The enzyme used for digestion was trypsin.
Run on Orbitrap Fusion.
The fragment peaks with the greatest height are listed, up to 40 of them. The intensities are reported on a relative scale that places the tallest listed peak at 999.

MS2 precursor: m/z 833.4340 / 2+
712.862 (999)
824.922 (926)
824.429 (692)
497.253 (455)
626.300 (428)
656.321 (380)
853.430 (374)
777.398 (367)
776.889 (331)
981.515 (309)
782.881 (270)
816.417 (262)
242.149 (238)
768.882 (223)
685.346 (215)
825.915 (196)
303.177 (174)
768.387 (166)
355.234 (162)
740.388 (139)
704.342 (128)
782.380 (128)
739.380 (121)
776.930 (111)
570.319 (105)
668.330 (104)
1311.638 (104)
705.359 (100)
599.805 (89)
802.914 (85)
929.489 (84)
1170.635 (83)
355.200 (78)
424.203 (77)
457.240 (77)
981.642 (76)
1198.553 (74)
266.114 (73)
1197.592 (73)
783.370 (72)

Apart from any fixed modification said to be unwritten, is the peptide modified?
No, nothing to report.

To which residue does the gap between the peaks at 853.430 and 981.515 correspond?
A gap of 128.085 fits lysine (K), residue mass 128.095.

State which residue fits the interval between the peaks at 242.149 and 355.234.
That is a gap of 113.085, so it matches leucine or isoleucine (L/I) (residue mass 113.084).

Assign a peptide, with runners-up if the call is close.
IQINTDKNIEGHQR, probability 0.99

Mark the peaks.
242.149: b2 | 303.177: y2 | 355.234: b3 | 457.240: QINT internal | 497.253: y4 | 570.319: b5 | 626.300: y5 | 656.321: y11^2+ | 668.330: b6-17 | 685.346: b6 | 704.342: y12-17^2+ | 712.862: y12^2+ | 739.380: y6 | 768.387: y13-17^2+ | 768.882: y13-17^2+ iso1 | 776.889: y13^2+ | 824.429: precursor-18^2+ | 824.922: precursor-17^2+ | 853.430: y7 | 981.515: y8 | 1197.592: y10 | 1311.638: y11

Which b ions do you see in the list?
b2, b3, b5 and b6.

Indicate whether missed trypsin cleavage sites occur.
missed=1; after K7.

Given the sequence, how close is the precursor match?
The expected m/z is 833.4370, making the error -3.6 ppm.

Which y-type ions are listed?
y2, y4, y5, y6, y7, y8, y10, y11, y12 and y13.